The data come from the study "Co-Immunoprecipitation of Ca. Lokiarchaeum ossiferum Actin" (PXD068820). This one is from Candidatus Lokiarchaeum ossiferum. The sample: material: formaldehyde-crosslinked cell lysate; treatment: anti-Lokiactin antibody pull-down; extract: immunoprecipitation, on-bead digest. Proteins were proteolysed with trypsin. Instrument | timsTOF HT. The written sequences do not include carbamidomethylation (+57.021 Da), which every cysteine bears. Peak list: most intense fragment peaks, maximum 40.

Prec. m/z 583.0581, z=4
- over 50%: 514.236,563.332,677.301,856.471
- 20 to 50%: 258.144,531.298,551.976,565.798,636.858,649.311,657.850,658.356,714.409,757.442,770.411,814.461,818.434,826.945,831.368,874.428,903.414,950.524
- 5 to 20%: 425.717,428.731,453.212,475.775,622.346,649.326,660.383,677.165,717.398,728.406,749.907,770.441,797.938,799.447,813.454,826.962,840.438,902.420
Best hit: not identified
Neutral mass: 2328.203 Da